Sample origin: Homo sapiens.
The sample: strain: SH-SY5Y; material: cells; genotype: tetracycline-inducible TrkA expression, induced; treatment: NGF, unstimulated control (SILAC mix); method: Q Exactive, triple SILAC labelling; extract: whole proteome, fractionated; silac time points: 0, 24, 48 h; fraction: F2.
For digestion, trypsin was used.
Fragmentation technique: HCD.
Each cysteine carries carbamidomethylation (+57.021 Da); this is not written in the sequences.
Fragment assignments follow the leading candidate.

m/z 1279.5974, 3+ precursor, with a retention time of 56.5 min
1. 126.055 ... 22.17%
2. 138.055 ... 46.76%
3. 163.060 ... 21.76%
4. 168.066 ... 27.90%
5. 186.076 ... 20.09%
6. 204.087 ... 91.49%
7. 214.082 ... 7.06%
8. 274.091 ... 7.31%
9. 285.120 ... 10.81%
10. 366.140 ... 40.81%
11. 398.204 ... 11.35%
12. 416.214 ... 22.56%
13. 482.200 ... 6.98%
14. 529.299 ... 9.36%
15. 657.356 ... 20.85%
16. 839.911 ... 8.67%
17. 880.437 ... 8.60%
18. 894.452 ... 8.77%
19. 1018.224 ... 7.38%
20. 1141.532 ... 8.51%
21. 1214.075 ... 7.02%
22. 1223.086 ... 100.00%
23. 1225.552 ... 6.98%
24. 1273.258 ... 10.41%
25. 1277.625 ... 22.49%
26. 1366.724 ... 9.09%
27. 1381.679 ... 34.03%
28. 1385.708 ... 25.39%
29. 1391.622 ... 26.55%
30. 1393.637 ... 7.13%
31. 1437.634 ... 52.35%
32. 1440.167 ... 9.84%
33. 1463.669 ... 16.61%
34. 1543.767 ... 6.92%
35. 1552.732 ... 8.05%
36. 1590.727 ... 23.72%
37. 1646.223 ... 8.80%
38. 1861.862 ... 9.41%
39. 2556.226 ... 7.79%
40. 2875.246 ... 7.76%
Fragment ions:
b3-H2O	214.082
b4-H2O	285.120
b5-H2O	398.204
b5	416.214
b6	529.299
b7	657.356
y16(2+)	839.911
y9	894.452
y23-H2O(2+)	1214.075
y23(2+)	1223.086
y12	1225.552
p-H2O(3+)	1273.258
b14	1391.622
y14	1437.634
y18-NH3	1861.862
Candidate: SGSALLQSQSSTEDPKDEPAELKPDSEDLSSQSSASK picked at isotope +1, probability 0.30; or SGSALLQSQ(deam)SSTEDPKDEPAELKPDSEDLSSQSSASK, probability 0.30
Deamidation and a 13C precursor both add about 1 Da.
Observed mass: 3835.770 Da (M+1 peak)